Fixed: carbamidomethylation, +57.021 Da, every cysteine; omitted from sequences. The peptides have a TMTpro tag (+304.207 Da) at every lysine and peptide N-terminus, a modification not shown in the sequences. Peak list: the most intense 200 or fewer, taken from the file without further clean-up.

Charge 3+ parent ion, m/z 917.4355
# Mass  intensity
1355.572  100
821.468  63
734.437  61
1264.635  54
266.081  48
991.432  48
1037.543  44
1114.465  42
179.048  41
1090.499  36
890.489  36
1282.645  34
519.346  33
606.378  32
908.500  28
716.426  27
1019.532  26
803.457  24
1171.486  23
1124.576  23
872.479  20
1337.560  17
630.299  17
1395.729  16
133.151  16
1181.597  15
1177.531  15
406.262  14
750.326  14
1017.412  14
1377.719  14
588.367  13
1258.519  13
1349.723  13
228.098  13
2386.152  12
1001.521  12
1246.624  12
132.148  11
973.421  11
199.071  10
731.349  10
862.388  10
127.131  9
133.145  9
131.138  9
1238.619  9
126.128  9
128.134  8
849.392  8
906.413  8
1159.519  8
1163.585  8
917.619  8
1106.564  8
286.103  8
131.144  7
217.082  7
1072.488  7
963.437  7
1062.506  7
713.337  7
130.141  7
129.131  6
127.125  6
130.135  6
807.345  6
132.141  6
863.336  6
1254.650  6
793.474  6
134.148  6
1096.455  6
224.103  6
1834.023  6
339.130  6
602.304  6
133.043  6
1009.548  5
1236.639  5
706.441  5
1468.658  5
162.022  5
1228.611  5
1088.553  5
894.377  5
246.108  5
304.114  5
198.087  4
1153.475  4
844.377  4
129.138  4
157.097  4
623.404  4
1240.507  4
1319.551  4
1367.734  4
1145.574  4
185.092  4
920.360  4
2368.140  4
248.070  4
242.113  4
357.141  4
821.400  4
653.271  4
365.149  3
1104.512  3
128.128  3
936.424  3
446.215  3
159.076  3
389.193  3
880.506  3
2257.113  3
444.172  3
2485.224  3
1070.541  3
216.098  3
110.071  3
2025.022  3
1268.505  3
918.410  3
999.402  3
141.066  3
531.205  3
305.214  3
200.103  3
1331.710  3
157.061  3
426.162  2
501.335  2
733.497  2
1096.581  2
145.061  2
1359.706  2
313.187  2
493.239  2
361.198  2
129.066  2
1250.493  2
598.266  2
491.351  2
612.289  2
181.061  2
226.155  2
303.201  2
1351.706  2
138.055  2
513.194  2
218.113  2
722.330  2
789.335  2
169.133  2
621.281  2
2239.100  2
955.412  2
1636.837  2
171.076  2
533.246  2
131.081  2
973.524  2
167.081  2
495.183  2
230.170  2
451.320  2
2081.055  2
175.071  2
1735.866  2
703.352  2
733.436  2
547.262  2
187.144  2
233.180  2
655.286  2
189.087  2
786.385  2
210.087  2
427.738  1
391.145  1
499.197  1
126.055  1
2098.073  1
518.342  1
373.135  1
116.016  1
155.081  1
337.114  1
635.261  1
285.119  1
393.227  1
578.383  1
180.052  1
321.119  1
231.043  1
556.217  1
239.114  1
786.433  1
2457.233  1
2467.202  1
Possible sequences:
- TLSQSSESGTLPSGPPGHTMEVSC 0.99
Molecular formula: C107[13C]7H185N29[15N]2O43S2
Monoisotopic mass: 2749.2860 Da
Precursor error: -0.5 ppm
Backbone bonds with an ion: 22 of 23
Protein match: Protein NDRG2 (Ndrg2, Q8VBU2)
Position in protein: 348-371
Order taken from the database: T19-M20
Peaks accounted for: y1 at 179.048 | y2 at 266.081 | y3 at 365.149 | y7 at 863.336 | y8 at 920.360 | y9 at 1017.412 | y10 at 1114.465 | y11 at 1171.486 | y12 at 1258.519 | y13 at 1355.572 | y14 at 1468.658 | b1 at 406.262 | b2 at 519.346 | b3 at 606.378 | b4 at 734.437 | b5 at 821.468 | b6 at 908.500 | b7 at 1037.543 | b8 at 1124.576 | b9 at 1181.597 | b10 at 1282.645 | b11 at 1395.729 | b14 at 1636.837 | b18 at 2025.022 | b20 at 2257.113 | b21 at 2386.152 | b22 at 2485.224 | y2-H2O at 248.070 | y9-H2O at 999.402 | y10-H2O at 1096.455 | y11-H2O at 1153.475 | y12-H2O at 1240.507 | y13-H2O at 1337.560 | b2-H2O at 501.335 | b3-H2O at 588.367 | b4-H2O at 716.426 | b5-H2O at 803.457 | b6-H2O at 890.489 | b7-H2O at 1019.532 | b8-H2O at 1106.564 | b9-H2O at 1163.585 | b10-H2O at 1264.635 | b11-H2O at 1377.719 | b20-H2O at 2239.100 | b21-H2O at 2368.140 | b22-H2O at 2467.202 | a2 at 491.351 | a3 at 578.383 | a4 at 706.441 | a5 at 793.474 | a6 at 880.506 | a7 at 1009.548 | a8 at 1096.581 | a10 at 1254.650 | a11 at 1367.734 | a22 at 2457.233 | int. GT-CO at 131.081 | int. GT-H2O at 141.066 | int. SG at 145.061 | int. GP at 155.081 | int. SS-H2O at 157.061 | int. PS-CO at 157.097 | int. GT at 159.076 | int. PS-H2O at 167.081 | int. SS at 175.071 | int. PS at 185.092 | int. SE-CO at 189.087 | int. SQ-H2O at 198.087 | int. SE-H2O at 199.071 | int. SQ at 216.098 | int. SE at 217.082 | int. PSG-H2O at 224.103 | int. SGT-H2O at 228.098 | int. HT at 239.114 | int. PSG at 242.113 | int. SGT at 246.108 | int. SSE-H2O at 286.103 | int. SSE at 304.114 | int. PPGH at 389.193 | int. SSES at 391.145 | int. PSGPPG at 493.239 | int. HTME at 499.197 | int. PPGHTM at 621.281 | int. PGHTME at 653.271 | imm. H at 110.071 | imm. C(cam) at 133.043 | intact tag at 305.214 | reporter at 126.128 | reporter at 127.125 | reporter at 127.131 | reporter at 128.128 | reporter at 128.134 | reporter at 129.131 | reporter at 129.138 | reporter at 130.135 | reporter at 130.141 | reporter at 131.138 | reporter at 131.144 | reporter at 132.141 | reporter at 132.148 | reporter at 133.145 | reporter at 133.151 | reporter at 134.148 | y1 13C at 180.052

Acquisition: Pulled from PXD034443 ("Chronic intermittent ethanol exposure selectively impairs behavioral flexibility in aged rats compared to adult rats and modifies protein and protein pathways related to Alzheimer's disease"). The sample was prepared from Rattus norvegicus. The sample: material: hippocampus; time: young adult (8 weeks old at start); tmt mix: ethanol gavage and water gavage rats; fraction: 16. Proteins were cut into peptides with trypsin. Mass spectrometer used: Q Exactive HF.